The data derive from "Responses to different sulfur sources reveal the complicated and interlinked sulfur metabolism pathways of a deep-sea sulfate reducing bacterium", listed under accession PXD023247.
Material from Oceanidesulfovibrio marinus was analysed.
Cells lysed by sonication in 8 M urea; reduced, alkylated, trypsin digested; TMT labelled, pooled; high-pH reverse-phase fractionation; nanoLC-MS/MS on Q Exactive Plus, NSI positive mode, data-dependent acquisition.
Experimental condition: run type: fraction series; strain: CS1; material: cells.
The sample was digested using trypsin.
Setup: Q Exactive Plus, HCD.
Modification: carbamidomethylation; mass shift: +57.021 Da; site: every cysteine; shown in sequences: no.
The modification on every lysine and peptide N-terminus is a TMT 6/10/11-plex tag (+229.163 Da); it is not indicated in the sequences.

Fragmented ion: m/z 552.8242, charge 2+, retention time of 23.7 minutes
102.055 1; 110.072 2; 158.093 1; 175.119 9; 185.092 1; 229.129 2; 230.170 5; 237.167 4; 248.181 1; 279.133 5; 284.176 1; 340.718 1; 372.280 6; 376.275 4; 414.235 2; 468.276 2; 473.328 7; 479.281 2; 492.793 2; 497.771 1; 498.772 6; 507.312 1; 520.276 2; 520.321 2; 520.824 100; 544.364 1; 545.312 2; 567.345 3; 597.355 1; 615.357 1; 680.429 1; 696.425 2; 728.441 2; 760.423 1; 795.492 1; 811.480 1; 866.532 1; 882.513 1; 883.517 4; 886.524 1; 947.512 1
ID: M(ox)IGNVVAR (good, 90%)
Mods: oxidation on M1
Molecular formula: C44[13C]4H86N13[15N]O13S
Calculated mass: 1103.6324 Da
Intensity explained: 65%
Cleavages seen: 4 of 7
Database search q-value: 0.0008
Source protein: ATP synthase subunit delta (atpH, A0ABX6NIG0)
Residues: 1-8
Protein's organism: Oceanidesulfovibrio marinus
Neutral mass: 1103.634 Da
Order not fixed by the main ion series: G3-V5, V6-A7
Fragment assignments: 175.119 (y1 +R), 615.357 (y6), 728.441 (y7 +I), 760.423 (b5), 158.093 (y1-17), 229.129 (y2-17), 597.355 (b4-64), 696.425 (b5-64), 795.492 (b6-64), 866.532 (b7-64), 520.824 (prec-64^2+), 230.170 (whole tag)